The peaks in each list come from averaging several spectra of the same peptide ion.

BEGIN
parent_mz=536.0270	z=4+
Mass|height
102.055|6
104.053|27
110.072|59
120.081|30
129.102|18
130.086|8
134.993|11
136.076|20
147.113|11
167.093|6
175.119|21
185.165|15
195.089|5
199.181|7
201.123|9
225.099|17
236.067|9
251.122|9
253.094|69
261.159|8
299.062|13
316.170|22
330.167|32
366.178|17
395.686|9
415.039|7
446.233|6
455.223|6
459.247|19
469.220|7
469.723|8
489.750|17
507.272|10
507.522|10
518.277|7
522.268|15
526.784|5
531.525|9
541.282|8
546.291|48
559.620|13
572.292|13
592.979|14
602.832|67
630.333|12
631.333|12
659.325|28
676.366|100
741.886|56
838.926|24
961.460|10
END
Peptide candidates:
1) DHIVGHMFLISYRPNWR [almost certain, 99%]
Molecular formula: C99H145N29O23S; Theoretical neutral mass: 2140.0789 Da; Matched intensity: 80%; Backbone bonds with an ion: 13 of 16; Order taken from the database: Y12-R13, P14-W16
Peaks accounted for: 104.053 = Imm-M, 110.072 = Imm-H, 120.081 = Imm-F, 136.076 = Imm-Y, 167.093 = int GH-CO, 175.119 = y1, 195.089 = int GH, 201.123 = int IS, 225.099 = a2, 253.094 = b2, 261.159 = int FL, 330.167 = b6++, 366.178 = b3, 395.686 = b7++, 446.233 = y6++, 469.220 = b8++, 469.723 = b8++ iso1, 489.750 = y7++, 507.272 = y16++++, 507.522 = y16++++ iso1, 522.268 = b5, 531.525 = precursor-H2O++++, 546.291 = y8++, 559.620 = y13+++, 572.292 = y4, 602.832 = y9++, 630.333 = y15+++, 631.333 = a6, 659.325 = b6, 676.366 = y10++, 741.886 = y11++, 838.926 = y13++, 961.460 = y7-NH3

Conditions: Species of origin: Escherichia coli. Peptide fragmentation: HCD.